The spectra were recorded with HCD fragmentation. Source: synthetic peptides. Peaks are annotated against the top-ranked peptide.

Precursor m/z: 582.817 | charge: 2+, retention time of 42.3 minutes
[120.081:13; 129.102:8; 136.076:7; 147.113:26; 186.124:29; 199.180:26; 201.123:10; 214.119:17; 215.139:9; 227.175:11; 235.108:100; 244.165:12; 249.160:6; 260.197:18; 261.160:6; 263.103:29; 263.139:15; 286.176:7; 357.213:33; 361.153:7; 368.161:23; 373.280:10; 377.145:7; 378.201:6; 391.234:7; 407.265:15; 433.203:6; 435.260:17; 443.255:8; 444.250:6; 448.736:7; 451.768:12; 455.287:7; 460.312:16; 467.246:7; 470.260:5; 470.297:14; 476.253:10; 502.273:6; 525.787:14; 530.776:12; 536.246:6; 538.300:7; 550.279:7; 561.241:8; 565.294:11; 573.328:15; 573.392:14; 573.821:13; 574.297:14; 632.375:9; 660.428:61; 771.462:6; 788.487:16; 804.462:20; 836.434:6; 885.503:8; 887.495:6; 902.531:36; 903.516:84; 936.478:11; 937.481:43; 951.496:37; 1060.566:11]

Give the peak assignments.
m/z 235.108: a2
m/z 660.428: y6
m/z 902.531: y8
m/z 263.103: b2
m/z 147.113: y1
m/z 260.197: y2
m/z 460.312: y4
m/z 788.487: y7
m/z 573.392: y5
m/z 574.297: prec-NH3(2+)
m/z 120.081: immonium F
m/z 451.768: y8(2+)
m/z 373.280: y3
m/z 129.102: y1-H2O
m/z 443.255: y8-NH3(2+)
m/z 885.503: y8-NH3
m/z 377.145: b3
m/z 771.462: y7-NH3

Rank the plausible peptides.
- DFNQSLSLIK (high)

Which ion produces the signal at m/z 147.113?
Identity of m/z 147.113: y1 - the last residue (K), charge 1+.

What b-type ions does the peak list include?
b2 and b3.

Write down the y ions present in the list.
y1, y2, y3, y4, y5, y6, y7 and y8.

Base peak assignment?
The peak at m/z 235.108 belongs to a2, i.e. the first 2 residues (DF), charge 1+, minus CO.